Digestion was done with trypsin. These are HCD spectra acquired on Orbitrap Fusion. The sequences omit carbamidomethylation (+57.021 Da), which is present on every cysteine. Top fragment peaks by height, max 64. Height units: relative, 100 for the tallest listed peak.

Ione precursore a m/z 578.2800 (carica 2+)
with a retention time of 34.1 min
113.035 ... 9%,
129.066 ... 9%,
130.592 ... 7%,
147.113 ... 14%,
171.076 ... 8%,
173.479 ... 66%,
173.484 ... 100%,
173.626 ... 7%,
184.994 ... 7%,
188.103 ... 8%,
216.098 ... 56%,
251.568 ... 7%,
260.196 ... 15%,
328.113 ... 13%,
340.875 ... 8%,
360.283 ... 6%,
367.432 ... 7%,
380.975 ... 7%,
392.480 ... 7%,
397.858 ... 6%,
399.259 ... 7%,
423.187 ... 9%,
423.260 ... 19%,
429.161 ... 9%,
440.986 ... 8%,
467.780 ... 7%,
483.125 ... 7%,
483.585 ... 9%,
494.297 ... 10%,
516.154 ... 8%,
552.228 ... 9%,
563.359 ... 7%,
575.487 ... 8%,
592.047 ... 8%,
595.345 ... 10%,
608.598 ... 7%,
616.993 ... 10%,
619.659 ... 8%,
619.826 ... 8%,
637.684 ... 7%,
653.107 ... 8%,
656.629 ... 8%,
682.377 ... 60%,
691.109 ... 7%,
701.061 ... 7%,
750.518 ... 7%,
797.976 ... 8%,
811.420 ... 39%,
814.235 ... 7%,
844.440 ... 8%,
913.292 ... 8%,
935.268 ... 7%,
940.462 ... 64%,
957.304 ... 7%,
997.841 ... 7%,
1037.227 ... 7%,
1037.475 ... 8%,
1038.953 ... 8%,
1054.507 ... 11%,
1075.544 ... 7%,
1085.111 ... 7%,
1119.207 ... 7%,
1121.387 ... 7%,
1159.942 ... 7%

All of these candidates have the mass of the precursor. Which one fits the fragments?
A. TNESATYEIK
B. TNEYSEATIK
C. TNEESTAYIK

TNEESTAYIK, candidate C. b and y ions matched to peaks: 6 for A, 6 for B and 10 for C.

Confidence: 0.99
Peaks accounted for: 940.462 (y8) | 682.377 (y6) | 216.098 (b2) | 811.420 (y7) | 423.260 (y3) | 260.196 (y2) | 147.113 (y1) | 328.113 (b3-NH3) | 1054.507 (y9) | 595.345 (y5) | 494.297 (y4) | 423.187 (int(STAY)) | 188.103 (a2) | 1037.475 (y9-NH3)